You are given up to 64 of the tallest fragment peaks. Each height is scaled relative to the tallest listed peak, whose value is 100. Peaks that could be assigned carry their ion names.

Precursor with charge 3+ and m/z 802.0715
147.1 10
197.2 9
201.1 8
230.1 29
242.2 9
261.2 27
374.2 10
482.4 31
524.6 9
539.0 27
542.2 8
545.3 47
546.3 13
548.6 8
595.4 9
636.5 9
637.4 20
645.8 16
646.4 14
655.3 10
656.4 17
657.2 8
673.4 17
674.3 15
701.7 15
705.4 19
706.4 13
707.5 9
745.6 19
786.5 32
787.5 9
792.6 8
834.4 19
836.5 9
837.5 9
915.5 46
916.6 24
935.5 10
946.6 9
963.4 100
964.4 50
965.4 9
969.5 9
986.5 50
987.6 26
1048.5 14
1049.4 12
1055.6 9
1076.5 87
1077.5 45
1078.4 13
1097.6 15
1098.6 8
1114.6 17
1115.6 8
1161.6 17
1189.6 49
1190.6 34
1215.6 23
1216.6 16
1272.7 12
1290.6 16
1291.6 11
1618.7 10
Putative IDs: not identified
Observed mass: 2403.193 Da

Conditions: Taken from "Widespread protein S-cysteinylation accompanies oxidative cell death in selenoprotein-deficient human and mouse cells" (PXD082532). Organisms in this study: Homo sapiens and Mus musculus. In situ TCA precipitation, lysis with NEM thiol blocking, acetone re-precipitation, in-gel trypsin digestion; C18 nanoLC 130-min gradient, Orbitrap Fusion Lumos with FAIMS (-40/-55/-70 V), DDA with HCD and ion-trap MS2. The sample: extract: in-gel tryptic digest. Digestion of the proteins employed trypsin. Data were collected with HCD fragmentation on Orbitrap Fusion Lumos. Fragments were measured at unit resolution, so match them within 0.5 m/z.